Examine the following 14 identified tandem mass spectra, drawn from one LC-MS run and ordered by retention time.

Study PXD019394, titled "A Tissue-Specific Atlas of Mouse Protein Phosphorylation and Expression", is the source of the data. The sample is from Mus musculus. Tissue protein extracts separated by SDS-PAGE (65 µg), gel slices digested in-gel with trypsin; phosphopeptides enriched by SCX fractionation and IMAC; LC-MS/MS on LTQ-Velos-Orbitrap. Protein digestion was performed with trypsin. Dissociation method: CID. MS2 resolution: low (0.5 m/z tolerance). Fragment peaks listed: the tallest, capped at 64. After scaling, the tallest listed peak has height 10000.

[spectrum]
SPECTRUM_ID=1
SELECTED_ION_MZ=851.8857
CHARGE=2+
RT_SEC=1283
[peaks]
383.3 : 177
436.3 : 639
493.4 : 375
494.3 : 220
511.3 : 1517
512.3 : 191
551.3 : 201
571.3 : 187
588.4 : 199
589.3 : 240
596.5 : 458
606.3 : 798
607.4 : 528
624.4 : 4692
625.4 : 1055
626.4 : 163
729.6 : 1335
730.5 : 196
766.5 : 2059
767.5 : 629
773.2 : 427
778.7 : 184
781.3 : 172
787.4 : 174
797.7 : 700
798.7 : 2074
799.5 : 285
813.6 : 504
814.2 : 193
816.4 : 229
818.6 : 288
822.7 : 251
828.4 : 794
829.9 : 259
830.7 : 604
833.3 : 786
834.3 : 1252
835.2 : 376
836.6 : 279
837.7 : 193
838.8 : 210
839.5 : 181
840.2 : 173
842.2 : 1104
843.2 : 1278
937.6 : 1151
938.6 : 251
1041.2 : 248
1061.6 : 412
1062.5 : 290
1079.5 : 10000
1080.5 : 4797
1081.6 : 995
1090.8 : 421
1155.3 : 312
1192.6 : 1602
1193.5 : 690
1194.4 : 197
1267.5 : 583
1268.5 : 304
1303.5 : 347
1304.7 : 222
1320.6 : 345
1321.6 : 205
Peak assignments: 436.3 y4 | 551.3 y5 | 766.5 y7 | 1079.5 y10 | 1192.6 y11 | 1320.6 y12 | 729.6 y13^2+ | 511.3 b5 | 624.4 b6 | 937.6 b9 | 1267.5 b12 | 493.4 b5-H2O | 606.3 b6-H2O | 596.5 a6 | 843.2 precursor-H2O^2+ | 512.3 b5 isotope | 625.4 b6 isotope | 767.5 y7 isotope | 938.6 b9 isotope | 1080.5 y10 isotope | 1193.5 y11 isotope | 1268.5 b12 isotope | 1321.6 y12 isotope
Potential peptides:
#1 TGSHQIPTDSQDSSSR (confidence 0.99)
Chemical formula: C66H107N23O30 | Mass error: +0.8 ppm | Bond coverage: 7 of 15 | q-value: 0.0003 | Protein's organism: Mus musculus | Order not fixed by the main ion series: T1-S3, P7-D9, S10-Q11, S13-R16

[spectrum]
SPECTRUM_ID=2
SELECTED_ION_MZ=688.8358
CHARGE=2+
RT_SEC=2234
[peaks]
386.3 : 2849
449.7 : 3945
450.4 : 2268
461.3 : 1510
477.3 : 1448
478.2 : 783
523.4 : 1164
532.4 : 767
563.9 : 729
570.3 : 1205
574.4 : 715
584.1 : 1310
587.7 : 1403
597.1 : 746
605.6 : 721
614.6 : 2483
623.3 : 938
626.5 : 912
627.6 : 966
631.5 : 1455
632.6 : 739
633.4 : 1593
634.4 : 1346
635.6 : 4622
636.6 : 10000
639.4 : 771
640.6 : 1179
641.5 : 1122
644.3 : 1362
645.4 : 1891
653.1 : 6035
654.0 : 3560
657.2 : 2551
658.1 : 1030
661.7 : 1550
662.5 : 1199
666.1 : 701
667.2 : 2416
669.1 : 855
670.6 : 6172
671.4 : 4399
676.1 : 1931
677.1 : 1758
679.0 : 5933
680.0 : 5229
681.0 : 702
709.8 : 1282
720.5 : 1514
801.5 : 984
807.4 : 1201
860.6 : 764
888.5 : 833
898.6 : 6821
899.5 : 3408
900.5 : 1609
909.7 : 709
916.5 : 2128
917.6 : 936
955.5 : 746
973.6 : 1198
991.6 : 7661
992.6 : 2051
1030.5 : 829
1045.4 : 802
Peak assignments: 461.3 y5 | 532.4 y6 | 633.4 y7 | 720.5 y8 | 807.4 y9 | 991.6 y11 | 386.3 b4 | 570.3 b6 | 916.5 b10 | 973.6 b11 | 1030.5 b12 | 639.4 b7-H2O | 955.5 b11-H2O | 888.5 a10 | 917.6 b10 isotope | 992.6 y11 isotope
Potential peptides:
#1 SLGQPSSSTAGGSQL (confidence 0.99)
Chemical formula: C55H93N17O24 | Mass error: -0.6 ppm | Bond coverage: 8 of 14 | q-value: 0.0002 | Protein's organism: Mus musculus | Order not fixed by the main ion series: S1-Q4, P5-S6, S13-L15

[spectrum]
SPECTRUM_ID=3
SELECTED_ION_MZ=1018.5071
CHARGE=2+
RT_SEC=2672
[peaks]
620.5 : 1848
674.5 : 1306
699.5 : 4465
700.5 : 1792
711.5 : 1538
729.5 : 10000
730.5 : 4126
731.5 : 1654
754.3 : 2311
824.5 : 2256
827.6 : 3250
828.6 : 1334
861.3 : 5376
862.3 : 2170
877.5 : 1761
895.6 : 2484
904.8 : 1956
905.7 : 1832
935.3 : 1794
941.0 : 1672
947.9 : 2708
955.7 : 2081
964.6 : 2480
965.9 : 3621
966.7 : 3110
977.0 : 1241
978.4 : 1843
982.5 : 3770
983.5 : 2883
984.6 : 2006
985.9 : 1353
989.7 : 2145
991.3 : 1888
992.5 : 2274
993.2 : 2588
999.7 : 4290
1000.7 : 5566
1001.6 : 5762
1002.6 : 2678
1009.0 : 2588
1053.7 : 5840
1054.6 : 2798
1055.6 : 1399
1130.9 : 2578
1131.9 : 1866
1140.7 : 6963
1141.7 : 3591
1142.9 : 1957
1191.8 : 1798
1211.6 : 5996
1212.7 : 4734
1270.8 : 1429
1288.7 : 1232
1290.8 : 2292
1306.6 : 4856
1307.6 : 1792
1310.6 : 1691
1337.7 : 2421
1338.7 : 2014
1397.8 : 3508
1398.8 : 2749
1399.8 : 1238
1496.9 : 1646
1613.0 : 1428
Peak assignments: 729.5 y7 | 1053.7 y10 | 1140.7 y11 | 1211.6 y12 | 1310.6 y13 | 1397.8 y14 | 699.5 y14^2+ | 1496.9 y15 | 941.0 y19^2+ | 989.7 y20^2+ | 895.6 b10 | 982.5 b11 | 1306.6 b14 | 877.5 b10-H2O | 1288.7 b14-H2O | 824.5 b9 or y8-H2O | 1009.0 precursor-H2O^2+ | 730.5 y7 isotope | 983.5 b11 isotope | 1054.6 y10 isotope | 1141.7 y11 isotope | 1212.7 y12 isotope | 1307.6 b14 isotope | 1398.8 y14 isotope
Potential peptides:
#1 GPPGDDVSVASPNIPETGTPK with an M+1 precursor (confidence 0.90)
Chemical formula: C87H139N23O33 | Bond coverage: 9 of 20 | Order not fixed by the main ion series: P3-D6, P12-I14, P15-K21

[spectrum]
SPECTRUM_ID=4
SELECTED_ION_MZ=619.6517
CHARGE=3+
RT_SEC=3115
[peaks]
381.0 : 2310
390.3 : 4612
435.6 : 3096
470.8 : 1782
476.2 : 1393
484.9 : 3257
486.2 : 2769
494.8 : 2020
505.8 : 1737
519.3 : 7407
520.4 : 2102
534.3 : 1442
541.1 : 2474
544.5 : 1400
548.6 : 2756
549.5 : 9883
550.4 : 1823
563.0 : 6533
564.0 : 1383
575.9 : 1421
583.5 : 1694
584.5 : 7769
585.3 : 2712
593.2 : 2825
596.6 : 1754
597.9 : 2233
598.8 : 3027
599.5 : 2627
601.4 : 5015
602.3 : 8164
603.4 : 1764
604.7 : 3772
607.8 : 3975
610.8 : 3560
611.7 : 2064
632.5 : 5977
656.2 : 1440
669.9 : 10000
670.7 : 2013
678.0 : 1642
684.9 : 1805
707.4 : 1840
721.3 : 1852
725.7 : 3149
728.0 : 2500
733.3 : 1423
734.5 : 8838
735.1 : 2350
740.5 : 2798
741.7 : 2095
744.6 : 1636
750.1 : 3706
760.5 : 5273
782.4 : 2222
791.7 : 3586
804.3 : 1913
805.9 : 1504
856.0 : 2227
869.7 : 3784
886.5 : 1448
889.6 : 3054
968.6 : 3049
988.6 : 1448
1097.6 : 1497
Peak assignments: 390.3 y3 | 519.3 y4 | 632.5 y5 | 760.5 y6 | 381.0 y6^2+ | 889.6 y7 | 988.6 y8 | 494.8 y8^2+ | 740.5 b6 | 869.7 b7 | 435.6 b7^2+ | 968.6 b8 | 484.9 b8^2+ | 1097.6 b9 | 549.5 b9^2+ | 669.9 b11^2+ | 734.5 b12^2+ | 791.7 b13^2+ | 856.0 b14^2+ | 520.4 y4 isotope
Potential peptides:
#1 IYHLNVEVEQIENEK (confidence 0.99)
Chemical formula: C82H129N21O28 | Mass error: +0.9 ppm | Bond coverage: 9 of 14 | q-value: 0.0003 | Protein's organism: Mus musculus | Order not fixed by the main ion series: I1-V6

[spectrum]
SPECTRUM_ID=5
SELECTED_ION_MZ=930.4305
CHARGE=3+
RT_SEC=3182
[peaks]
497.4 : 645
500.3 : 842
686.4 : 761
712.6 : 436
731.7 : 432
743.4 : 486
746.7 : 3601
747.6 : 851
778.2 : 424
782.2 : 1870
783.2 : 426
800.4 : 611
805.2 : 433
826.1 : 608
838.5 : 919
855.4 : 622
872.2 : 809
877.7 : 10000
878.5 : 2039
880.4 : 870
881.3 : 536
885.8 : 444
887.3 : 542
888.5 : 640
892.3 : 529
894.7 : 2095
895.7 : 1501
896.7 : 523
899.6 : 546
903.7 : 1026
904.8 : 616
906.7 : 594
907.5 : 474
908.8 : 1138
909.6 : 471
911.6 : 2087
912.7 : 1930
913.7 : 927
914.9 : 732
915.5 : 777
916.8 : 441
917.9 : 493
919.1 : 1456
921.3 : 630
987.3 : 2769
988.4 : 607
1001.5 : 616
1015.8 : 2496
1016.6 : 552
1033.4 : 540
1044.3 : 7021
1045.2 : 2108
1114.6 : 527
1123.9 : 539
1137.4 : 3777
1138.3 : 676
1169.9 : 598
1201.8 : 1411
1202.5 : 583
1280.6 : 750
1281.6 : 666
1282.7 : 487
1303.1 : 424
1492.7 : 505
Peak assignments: 497.4 y4 | 746.7 y14^2+ | 838.5 y16^2+ | 987.3 y19^2+ | 1015.8 y20^2+ | 1044.3 y21^2+ | 1201.8 y23^2+ | 1114.6 b11 | 855.4 b18^2+ | 800.4 b8-NH3 | 1280.6 b13-H2O | 782.2 y15^2+ or b16-H2O^2+ | 894.7 b19-H2O^2+ or y17-NH3^2+ | 1137.4 y10 or y22^2+
Potential peptides:
#1 QGSDEWGGPAELAPGEAGPGWQDKPPR (confidence 0.90)
Chemical formula: C122H177N35O41 | Mass error: -5.2 ppm | Bond coverage: 8 of 26 | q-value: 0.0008 | Protein's organism: Mus musculus | Order not fixed by the main ion series: Q1-D4, E5-W6, P9-E11, L12-A13, P14-G18, P19-D23, K24-R27

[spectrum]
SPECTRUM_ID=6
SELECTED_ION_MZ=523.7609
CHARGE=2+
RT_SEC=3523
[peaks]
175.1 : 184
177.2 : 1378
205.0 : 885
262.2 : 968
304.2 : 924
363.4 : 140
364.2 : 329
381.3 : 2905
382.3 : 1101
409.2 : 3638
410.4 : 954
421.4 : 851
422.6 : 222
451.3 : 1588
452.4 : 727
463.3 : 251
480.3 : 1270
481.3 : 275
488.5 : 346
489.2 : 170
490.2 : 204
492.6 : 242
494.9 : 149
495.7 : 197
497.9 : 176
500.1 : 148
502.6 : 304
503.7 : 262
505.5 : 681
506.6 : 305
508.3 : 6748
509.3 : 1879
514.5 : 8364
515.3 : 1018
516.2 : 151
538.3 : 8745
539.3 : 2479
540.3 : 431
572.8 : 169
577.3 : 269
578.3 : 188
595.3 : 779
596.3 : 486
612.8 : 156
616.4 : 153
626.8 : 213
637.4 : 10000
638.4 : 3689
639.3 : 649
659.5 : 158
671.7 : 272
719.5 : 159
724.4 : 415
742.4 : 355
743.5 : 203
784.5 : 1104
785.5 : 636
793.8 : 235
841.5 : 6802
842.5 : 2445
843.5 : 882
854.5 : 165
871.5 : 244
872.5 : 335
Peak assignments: 175.1 y1 | 304.2 y2 | 451.3 y3 | 538.3 y4 | 637.4 y5 | 784.5 y6 | 841.5 y7 | 421.4 y7^2+ | 205.0 b2 | 262.2 b3 | 409.2 b4 | 508.3 b5 | 595.3 b6 | 742.4 b7 | 871.5 b8 | 490.2 b5-H2O | 577.3 b6-H2O | 724.4 b7-H2O | 177.2 a2 | 381.3 a4 | 480.3 a5 | 514.5 precursor-H2O^2+ | 410.4 b4 isotope | 509.3 b5 isotope | 539.3 y4 isotope | 638.4 y5 isotope | 743.5 b7 isotope | 785.5 y6 isotope | 842.5 y7 isotope
Potential peptides:
#1 GFGFVSFER with an M+1 precursor (confidence 0.90)
Chemical formula: C50H68N12O13 | Bond coverage: 7 of 8 | Order not fixed by the main ion series: G1-F2

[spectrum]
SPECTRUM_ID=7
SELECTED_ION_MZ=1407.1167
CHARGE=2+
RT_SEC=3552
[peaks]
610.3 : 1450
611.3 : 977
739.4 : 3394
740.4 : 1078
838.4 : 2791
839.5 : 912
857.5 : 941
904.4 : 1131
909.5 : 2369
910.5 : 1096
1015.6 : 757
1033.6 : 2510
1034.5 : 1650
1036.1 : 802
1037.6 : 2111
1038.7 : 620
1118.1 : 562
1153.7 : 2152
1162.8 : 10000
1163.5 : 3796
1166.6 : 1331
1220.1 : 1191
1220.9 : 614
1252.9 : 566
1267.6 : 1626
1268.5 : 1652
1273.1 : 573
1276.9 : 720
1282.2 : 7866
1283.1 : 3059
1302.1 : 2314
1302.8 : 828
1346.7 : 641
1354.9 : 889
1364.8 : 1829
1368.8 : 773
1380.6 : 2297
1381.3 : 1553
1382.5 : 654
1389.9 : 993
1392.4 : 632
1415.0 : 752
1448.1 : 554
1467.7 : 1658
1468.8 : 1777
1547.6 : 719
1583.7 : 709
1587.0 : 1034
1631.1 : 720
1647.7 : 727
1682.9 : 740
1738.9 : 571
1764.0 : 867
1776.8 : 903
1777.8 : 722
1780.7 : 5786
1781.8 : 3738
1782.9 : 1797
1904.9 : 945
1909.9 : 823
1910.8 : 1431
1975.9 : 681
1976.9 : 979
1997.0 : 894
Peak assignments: 610.3 y4 | 739.4 y5 | 838.4 y6 | 909.5 y7 | 1037.6 y8 | 1166.6 y9 | 1267.6 y10 | 1380.6 y11 | 1467.7 y12 | 1780.7 y15 | 1909.9 y16 | 1997.0 y17 | 1162.8 y20^2+ | 1220.1 y21^2+ | 904.4 b8 | 1033.6 b9 | 1346.7 b12 | 1647.7 b15 | 1776.8 b16 | 1904.9 b17 | 1975.9 b18 | 1153.7 y20-H2O^2+ | 1015.6 b9-H2O | 740.4 y5 isotope | 839.5 y6 isotope | 910.5 y7 isotope | 1034.5 b9 isotope | 1038.7 y8 isotope | 1468.8 y12 isotope | 1777.8 b16 isotope | 1781.8 y15 isotope | 1976.9 b18 isotope
Potential peptides:
#1 C(cam)TLDPETSEPTDSLTEQAVEFC(cam)QR (confidence 0.99)
Chemical formula: C115H181N31O47S2 | Mass error: +0.7 ppm | Bond coverage: 14 of 23 | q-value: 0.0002 | Protein's organism: Mus musculus | Order not fixed by the main ion series: C1-L3, P5-T7, P10-D12, F21-R24

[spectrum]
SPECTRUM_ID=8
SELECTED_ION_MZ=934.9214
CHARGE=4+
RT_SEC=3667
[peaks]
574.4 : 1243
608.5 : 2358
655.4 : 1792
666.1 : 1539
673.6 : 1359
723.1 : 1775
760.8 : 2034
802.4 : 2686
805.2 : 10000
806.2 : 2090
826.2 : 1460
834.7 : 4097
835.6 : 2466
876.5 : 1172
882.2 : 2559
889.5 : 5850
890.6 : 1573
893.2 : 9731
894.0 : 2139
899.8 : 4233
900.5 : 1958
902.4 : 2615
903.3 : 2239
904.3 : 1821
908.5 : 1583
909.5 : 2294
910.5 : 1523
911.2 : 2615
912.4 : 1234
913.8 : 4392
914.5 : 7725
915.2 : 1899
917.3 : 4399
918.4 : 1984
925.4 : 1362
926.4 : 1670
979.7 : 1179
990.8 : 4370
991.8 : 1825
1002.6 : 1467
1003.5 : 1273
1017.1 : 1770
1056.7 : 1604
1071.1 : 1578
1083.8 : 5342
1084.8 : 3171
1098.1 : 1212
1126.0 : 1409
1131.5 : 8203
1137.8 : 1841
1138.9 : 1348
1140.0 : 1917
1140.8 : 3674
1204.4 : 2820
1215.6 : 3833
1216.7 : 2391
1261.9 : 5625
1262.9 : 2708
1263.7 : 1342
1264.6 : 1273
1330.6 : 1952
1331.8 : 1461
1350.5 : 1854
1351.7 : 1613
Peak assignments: 574.4 y5 | 1215.6 y11 | 608.5 y11^2+ | 1330.6 y12 | 979.7 y17^2+ | 902.4 b10 | 990.8 b20^2+ | 1083.8 b21^2+ | 1140.0 b22^2+ | 1204.4 b23^2+ | 1261.9 b24^2+ | 1216.7 y11 isotope | 1331.8 y12 isotope
Potential peptides:
#1 M(ox)VVGGAQAGDSGTYHC(cam)TAAEWIQDPDGSWVQVAEK (confidence 0.90)
Chemical formula: C160H238N44O56S2 | Mass error: -0.1 ppm | Bond coverage: 8 of 34 | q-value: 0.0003 | Protein's organism: Mus musculus | Order not fixed by the main ion series: M1-D10, S11-A18, A19-E20, P25-V30, Q31-K35

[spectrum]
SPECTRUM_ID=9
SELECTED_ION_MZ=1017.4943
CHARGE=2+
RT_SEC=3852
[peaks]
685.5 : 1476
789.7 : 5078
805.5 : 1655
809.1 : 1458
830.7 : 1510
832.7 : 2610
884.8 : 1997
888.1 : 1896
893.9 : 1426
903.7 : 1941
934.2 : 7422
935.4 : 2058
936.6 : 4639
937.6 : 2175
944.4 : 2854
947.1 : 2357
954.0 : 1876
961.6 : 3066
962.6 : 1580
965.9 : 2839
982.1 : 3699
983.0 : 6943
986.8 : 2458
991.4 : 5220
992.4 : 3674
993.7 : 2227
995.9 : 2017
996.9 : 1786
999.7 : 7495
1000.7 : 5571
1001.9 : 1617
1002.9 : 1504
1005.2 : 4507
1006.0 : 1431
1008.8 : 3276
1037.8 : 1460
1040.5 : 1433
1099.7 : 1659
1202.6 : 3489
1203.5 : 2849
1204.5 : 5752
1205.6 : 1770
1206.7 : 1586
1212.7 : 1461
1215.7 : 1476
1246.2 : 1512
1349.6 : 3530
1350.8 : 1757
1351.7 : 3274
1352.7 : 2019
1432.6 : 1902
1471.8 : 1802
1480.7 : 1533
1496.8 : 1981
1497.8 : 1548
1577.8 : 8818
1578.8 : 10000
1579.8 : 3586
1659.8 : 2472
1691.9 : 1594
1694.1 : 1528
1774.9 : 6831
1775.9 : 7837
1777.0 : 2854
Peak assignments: 685.5 y5 | 832.7 y6 | 961.6 y7 | 1204.5 y9 | 1351.7 y10 | 1480.7 y11 | 1577.8 y12 | 789.7 y12^2+ | 1691.9 y13 | 1202.6 b10 | 1349.6 b11 | 1496.8 b12 | 1659.8 b13 | 1774.9 b14 | 888.1 b14^2+ | 830.7 b7 or b13^2+ | 1008.8 precursor-H2O^2+ | 962.6 y7 isotope | 1203.5 b10 isotope | 1205.6 y9 isotope | 1350.8 b11 isotope | 1352.7 y10 isotope | 1497.8 b12 isotope | 1578.8 y12 isotope | 1775.9 b14 isotope
Potential peptides:
#1 KTLNPEFNEEFFYDIK (confidence 0.99)
Chemical formula: C96H136N20O29 | Mass error: -2.0 ppm | Bond coverage: 11 of 15 | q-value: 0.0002 | Protein's organism: Mus musculus | Order not fixed by the main ion series: K1-L3, N8-E9, I15-K16

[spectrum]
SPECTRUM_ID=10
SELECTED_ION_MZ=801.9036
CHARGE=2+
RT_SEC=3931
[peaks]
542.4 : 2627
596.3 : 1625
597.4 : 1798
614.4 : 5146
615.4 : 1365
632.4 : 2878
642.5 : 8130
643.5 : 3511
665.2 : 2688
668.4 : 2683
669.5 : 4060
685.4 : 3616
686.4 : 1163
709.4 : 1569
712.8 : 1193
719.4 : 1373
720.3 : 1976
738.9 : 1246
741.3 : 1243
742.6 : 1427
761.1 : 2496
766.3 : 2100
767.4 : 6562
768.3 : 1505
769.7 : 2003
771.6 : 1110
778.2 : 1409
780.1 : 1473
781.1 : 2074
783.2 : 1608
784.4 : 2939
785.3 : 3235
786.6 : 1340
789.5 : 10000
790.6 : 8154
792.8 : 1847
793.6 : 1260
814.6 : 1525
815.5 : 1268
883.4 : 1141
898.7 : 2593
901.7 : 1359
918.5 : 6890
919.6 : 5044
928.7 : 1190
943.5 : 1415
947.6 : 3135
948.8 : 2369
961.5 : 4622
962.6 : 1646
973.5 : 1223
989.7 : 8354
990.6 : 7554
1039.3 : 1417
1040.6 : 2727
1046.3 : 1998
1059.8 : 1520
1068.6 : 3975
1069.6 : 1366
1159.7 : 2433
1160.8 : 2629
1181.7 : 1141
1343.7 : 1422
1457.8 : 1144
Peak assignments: 642.5 y6 | 789.5 y7 | 918.5 y8 | 989.7 y9 | 1159.7 y11 | 614.4 b6 | 685.4 b7 | 814.6 b8 | 961.5 b9 | 1343.7 b13 | 596.3 b6-H2O | 597.4 b6-NH3 | 668.4 b7-NH3 | 943.5 b9-H2O | 1040.6 b10-H2O | 615.4 b6 isotope | 643.5 y6 isotope | 686.4 b7 isotope | 919.6 y8 isotope | 962.6 b9 isotope
Potential peptides:
#1 DAQEGLAEFPDGLIK (confidence 0.90)
Chemical formula: C71H111N17O25 | Mass error: -0.7 ppm | Bond coverage: 6 of 14 | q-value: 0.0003 | Protein's organism: Mus musculus | Order not fixed by the main ion series: D1-E4, G5-L6, P10-L13, I14-K15

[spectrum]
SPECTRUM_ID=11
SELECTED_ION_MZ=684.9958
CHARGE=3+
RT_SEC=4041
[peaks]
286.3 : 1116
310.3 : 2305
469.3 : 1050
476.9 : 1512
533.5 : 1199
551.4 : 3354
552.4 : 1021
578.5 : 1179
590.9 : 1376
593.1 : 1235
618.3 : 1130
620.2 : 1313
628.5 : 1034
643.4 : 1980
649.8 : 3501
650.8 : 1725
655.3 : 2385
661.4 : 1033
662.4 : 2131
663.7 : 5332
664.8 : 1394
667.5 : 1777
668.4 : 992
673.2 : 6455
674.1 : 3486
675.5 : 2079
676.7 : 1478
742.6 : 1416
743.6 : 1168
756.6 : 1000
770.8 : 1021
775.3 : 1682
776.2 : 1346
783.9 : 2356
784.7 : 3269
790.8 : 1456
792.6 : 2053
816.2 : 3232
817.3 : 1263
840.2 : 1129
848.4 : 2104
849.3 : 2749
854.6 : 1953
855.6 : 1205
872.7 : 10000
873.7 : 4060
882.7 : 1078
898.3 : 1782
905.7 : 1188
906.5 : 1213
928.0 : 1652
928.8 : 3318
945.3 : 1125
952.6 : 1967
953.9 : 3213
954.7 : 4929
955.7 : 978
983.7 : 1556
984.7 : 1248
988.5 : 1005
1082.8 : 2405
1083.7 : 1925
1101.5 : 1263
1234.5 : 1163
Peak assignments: 310.3 y2 | 551.4 y4 | 792.6 y6 | 952.6 y7 | 476.9 y7^2+ | 533.5 y8^2+ | 590.9 y9^2+ | 783.9 y13^2+ | 848.4 y14^2+ | 898.3 y15^2+ | 988.5 b9 | 1101.5 b10 | 816.2 b14^2+ | 872.7 b15^2+ | 953.9 b16^2+ | 662.4 y5-NH3 | 469.3 b4-H2O | 655.3 b6-H2O | 945.3 b16-H2O^2+ | 552.4 y4 isotope
Potential peptides:
#1 EEVEGESLDLC(cam)LQQLYK (confidence 0.99)
Chemical formula: C88H141N21O33S | Mass error: -3.2 ppm | Bond coverage: 11 of 16 | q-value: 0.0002 | Protein's organism: Mus musculus | Order not fixed by the main ion series: G5-L8, L12-Q13

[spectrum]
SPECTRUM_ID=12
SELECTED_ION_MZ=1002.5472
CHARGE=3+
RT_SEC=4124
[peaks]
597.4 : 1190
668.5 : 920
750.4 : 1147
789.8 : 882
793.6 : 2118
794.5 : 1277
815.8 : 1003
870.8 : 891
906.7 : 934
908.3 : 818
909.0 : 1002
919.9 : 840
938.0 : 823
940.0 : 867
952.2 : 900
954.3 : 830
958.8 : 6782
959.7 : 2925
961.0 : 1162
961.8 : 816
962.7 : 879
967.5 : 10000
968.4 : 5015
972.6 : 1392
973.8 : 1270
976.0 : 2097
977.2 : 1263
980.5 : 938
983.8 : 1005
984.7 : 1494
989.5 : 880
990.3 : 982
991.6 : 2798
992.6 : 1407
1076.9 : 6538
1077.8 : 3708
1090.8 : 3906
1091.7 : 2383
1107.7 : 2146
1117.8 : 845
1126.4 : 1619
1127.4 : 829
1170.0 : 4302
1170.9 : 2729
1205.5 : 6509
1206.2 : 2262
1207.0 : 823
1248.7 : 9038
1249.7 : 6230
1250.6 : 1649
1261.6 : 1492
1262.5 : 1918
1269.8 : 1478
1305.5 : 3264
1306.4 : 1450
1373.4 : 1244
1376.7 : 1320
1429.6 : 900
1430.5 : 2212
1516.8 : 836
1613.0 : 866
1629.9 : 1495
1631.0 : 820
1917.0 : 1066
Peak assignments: 793.6 y7 | 906.7 y8 | 1248.7 y12 | 1376.7 y13 | 958.8 y18^2+ | 1076.9 y20^2+ | 1126.4 y21^2+ | 1170.0 y22^2+ | 1261.6 y24^2+ | 1305.5 y25^2+ | 983.8 y28^3+ | 668.5 b7 | 991.6 b10 | 1090.8 b11 | 1516.8 b15 | 1629.9 b16 | 815.8 b16^2+ | 1430.5 b28^2+ | 962.7 b19-H2O^2+ | 597.4 y5 or b6 | 870.8 b17-H2O^2+ or y25^3+ | 1205.5 y23^2+ or b24^2+ | 794.5 y7 isotope | 992.6 b10 isotope | 1091.7 b11 isotope | 1249.7 y12 isotope | 1631.0 b16 isotope
Potential peptides:
#1 GPELSLASVHVPLESIKPSSALPVTAYDK (confidence 0.99)
Chemical formula: C136H221N33O43 | Mass error: +2.5 ppm | Bond coverage: 14 of 28 | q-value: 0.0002 | Protein's organism: Mus musculus | Order not fixed by the main ion series: P2-L4, L6-A7, P12-S15, P18-A21, P23-D28

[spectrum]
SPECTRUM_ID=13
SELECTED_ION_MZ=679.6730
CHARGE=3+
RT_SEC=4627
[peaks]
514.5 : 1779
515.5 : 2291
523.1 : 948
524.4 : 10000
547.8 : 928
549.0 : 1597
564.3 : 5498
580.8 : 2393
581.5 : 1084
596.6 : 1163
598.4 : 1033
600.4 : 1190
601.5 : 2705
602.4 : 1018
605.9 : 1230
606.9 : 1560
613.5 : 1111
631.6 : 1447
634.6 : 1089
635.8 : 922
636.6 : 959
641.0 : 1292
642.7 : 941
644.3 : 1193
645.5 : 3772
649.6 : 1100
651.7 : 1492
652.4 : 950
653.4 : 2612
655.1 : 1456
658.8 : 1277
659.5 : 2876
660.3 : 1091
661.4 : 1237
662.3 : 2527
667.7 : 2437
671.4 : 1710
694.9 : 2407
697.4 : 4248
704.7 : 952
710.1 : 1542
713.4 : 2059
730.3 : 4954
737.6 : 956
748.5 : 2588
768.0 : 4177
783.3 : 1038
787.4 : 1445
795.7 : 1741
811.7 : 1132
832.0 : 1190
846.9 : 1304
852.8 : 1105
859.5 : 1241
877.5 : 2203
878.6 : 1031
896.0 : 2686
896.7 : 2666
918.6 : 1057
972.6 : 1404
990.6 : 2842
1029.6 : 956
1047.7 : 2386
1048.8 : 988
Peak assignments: 514.5 y4 | 601.5 y5 | 1047.7 y9 | 524.4 y9^2+ | 730.3 y13^2+ | 877.5 b8 | 990.6 b9 | 645.5 y11^2+ or b12^2+ | 748.5 y6 or b7 | 602.4 y5 isotope | 878.6 b8 isotope | 1048.8 y9 isotope
Potential peptides:
#1 MTLTMAVELPDSFSPELR (confidence 0.99)
Chemical formula: C89H145N21O29S2 | Mass error: +0.6 ppm | Bond coverage: 5 of 17 | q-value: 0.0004 | Protein's organism: Mus musculus | Order not fixed by the main ion series: M1-M5, A6-E8, P10-F13, P15-R18

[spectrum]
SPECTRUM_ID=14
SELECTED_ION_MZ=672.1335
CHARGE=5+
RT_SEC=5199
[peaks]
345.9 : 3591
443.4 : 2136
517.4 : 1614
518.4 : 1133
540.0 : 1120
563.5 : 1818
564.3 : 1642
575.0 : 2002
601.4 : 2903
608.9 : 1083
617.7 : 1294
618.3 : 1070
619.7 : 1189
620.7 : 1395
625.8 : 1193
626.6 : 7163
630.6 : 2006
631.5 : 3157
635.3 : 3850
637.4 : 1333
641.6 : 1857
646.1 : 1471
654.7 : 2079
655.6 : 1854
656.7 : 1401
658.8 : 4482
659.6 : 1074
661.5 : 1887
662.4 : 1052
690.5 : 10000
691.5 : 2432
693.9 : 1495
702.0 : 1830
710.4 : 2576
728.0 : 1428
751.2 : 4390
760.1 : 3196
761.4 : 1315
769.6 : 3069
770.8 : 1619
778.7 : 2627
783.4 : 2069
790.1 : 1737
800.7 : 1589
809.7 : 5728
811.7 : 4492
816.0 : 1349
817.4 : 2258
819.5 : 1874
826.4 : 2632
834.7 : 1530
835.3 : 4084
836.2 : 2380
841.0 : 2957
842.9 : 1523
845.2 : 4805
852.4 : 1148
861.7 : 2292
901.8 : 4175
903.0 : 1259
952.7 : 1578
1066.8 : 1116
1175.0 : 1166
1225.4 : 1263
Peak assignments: 690.5 y6 | 345.9 y6^2+ | 819.5 y7 | 728.0 y13^2+ | 835.3 y15^2+ | 517.4 b8^2+ | 575.0 b9^2+ | 631.5 b10^2+ | 710.4 b12^2+ | 760.1 b13^2+ | 809.7 b14^2+ | 845.2 b15^2+ | 901.8 b16^2+ | 1066.8 b19^2+ | 691.5 y6 isotope
Potential peptides:
#1 VENHYDFQDIASVVALTQTYATAEPFIDAK (confidence 0.90)
Chemical formula: C152H226N36O50 | Mass error: +1.9 ppm | Bond coverage: 12 of 29 | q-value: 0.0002 | Protein's organism: Mus musculus | Order not fixed by the main ion series: V1-Q8, A11-S12, Q18-T19, Y20-A23, P25-K30